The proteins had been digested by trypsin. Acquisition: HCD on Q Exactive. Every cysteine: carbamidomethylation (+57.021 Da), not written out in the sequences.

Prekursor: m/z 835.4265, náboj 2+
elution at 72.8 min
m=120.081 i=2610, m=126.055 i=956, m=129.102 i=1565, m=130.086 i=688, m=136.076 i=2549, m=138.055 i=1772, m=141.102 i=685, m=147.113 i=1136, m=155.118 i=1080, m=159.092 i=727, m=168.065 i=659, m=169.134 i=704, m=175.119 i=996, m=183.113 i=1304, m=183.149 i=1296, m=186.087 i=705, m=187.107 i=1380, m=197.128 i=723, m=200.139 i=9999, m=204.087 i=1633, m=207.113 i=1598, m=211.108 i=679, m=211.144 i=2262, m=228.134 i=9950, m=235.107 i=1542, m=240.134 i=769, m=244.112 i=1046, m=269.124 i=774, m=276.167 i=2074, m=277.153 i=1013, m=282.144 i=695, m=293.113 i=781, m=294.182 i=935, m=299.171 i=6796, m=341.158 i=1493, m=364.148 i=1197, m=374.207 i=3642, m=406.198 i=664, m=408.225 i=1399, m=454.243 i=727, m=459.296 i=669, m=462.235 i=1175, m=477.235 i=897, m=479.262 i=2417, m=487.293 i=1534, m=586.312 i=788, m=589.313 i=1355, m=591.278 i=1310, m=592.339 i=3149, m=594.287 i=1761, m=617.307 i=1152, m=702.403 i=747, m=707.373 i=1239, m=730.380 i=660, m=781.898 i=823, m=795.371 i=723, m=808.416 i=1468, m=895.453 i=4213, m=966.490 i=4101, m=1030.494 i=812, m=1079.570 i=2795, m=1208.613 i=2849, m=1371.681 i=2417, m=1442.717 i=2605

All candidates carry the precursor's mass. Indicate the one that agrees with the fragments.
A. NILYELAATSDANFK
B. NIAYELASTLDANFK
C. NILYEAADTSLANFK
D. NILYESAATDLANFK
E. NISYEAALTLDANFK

Answer: B

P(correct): 0.99
Peak annotations:
- 200.139: a2
- 228.134: b2
- 299.171: b3
- 895.453: y8
- 966.490: y9
- 1208.613: y11
- 1079.570: y10
- 120.081: imm(F)
- 1442.717: y13
- 136.076: imm(Y)
- 479.262: y4
- 1371.681: y12
- 594.287: y5
- 207.113: internal AY-CO
- 129.102: y1-H2O
- 235.107: internal AY
- 808.416: y7
- 408.225: y3
- 591.278: b5
- 707.373: y6
- 364.148: internal AYE
- 462.235: b4
- 147.113: y1
- 277.153: y2-NH3
- 294.182: y2
- 477.235: internal IAYE
- 293.113: internal YE
- 186.087: internal AN
- 282.144: b3-NH3
- 130.086: y1-NH3
- 211.108: b2-NH3
- 406.198: internal YEL